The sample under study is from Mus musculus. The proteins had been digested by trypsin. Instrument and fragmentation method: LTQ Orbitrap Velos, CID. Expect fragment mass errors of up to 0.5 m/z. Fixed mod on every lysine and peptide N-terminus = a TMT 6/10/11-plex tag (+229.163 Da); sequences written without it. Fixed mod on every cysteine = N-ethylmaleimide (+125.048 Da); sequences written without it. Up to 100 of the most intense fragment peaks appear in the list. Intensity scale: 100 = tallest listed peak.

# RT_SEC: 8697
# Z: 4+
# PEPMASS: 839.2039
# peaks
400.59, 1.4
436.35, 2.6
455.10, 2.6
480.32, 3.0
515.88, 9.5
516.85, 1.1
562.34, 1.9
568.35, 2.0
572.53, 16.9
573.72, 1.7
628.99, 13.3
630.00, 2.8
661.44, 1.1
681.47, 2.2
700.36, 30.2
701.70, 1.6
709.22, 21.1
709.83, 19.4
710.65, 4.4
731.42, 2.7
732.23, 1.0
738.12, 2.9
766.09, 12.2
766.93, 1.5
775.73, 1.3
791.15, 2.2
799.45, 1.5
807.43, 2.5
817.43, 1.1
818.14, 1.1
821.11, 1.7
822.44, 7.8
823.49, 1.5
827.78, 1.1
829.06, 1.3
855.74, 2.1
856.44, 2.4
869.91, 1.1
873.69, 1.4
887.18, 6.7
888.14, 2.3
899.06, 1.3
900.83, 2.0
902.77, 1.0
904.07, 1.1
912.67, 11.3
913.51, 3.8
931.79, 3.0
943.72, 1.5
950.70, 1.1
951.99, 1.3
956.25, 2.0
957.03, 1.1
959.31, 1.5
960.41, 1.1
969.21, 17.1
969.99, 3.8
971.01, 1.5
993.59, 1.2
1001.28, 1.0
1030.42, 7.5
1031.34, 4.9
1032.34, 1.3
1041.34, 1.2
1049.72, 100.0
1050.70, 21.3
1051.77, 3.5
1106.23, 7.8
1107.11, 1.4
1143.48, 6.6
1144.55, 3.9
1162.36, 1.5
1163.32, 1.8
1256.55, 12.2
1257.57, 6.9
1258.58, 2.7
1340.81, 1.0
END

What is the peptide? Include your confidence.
{"AVMEACALLPDLEILPSGDRTEIGEK": "99%"}

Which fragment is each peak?
y17++ at 1049.72, y17+++ at 700.36, y11++ at 709.22, b15++ at 969.21, b8++ at 572.53, b9++ at 628.99, b9 at 1256.55, y12++ at 766.09, b14++ at 912.67, b7++ at 515.88, y13++ at 822.44, y18++ at 1106.23, b7 at 1030.42, b9 iso1 at 1257.57, y14++ at 887.18, b8 at 1143.48, b7 iso1 at 1031.34, b8 iso1 at 1144.55, b5 at 731.42, b5 iso1 at 732.23

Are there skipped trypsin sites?
1; cleavage was missed after R20.